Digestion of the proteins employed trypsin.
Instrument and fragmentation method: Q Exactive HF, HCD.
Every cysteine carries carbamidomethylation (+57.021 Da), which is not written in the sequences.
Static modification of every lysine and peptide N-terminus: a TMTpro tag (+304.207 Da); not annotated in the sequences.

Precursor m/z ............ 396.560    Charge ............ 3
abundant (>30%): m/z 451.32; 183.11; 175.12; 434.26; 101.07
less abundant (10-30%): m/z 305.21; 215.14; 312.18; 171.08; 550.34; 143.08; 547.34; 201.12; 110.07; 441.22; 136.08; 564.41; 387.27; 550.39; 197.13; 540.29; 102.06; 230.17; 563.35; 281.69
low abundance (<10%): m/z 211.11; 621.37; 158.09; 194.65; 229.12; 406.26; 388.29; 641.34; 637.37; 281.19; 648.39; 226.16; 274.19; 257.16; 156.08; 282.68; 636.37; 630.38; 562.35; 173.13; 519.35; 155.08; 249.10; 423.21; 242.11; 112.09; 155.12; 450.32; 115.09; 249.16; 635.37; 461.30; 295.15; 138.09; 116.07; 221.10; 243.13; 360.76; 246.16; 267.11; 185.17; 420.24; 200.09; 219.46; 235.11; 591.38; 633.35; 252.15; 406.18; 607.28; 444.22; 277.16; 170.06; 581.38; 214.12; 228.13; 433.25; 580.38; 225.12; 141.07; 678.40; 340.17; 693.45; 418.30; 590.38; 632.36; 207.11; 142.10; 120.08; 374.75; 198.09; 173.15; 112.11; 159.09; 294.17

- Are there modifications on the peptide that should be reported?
  No, none.

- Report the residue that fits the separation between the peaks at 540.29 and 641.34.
  The gap is 101.05, which matches threonine (T), residue mass 101.05.

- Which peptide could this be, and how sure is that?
  ELTVEHR
P(correct): 99%

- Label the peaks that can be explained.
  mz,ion
102.06,immonium E
110.07,immonium H
112.09,immonium R-NH3
158.09,y1-NH3
175.12,y1
252.15,y6^3+
294.17,y2-H2O
295.15,y2-NH3
305.21,tag ion
312.18,y2
406.26,a1
423.21,y3-H2O
434.26,b1
441.22,y3
519.35,a2
540.29,y4
547.34,b2
630.38,b3-H2O
641.34,y5
648.39,b3